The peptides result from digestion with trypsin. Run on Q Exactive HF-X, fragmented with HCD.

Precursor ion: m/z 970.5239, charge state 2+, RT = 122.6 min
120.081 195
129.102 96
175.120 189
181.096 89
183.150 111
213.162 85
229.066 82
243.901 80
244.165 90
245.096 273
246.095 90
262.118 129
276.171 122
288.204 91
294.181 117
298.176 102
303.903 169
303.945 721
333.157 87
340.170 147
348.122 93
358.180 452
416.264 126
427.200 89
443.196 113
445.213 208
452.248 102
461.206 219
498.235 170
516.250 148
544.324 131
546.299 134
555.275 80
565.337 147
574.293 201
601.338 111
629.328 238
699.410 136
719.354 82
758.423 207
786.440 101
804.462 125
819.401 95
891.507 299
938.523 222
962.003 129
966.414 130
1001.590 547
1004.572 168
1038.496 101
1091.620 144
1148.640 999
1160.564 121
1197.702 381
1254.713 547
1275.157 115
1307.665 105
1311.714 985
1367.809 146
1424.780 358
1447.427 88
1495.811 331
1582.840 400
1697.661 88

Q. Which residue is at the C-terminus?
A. Arginine [R].

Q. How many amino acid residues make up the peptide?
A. 17 amino acid residues.

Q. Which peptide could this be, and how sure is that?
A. M[+15.9949]PLSALYGSLSFLQQLR [confident, 99%]

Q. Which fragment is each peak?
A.
1148.640  y10
1311.714  y11
358.180  b3
1582.840  y14
1424.780  y12
1495.811  y13
891.507  y7
245.096  b2
629.328  b6
938.523  p-CH4SO++
445.213  b4
120.081  imm(F)
175.120  y1
498.235  b5-H2O
1004.572  y8
516.250  b5
565.337  b6-CH4SO
340.170  b3-H2O
1091.620  y9
544.324  y4
962.003  p-NH3++
416.264  y3
804.462  y6
294.181  b3-CH4SO
601.338  a6
298.176  internal PLS
452.248  b5-CH4SO
288.204  y2
427.200  b4-H2O
181.096  b2-CH4SO
Another precursor seems to contribute: ISEMLLGPVPPGFVFLPK, charge 2, m/z 971.05; its peaks: y2 244.165, b4 461.206, b5 574.293, y9 1001.590, y11 1197.702, y13 1367.809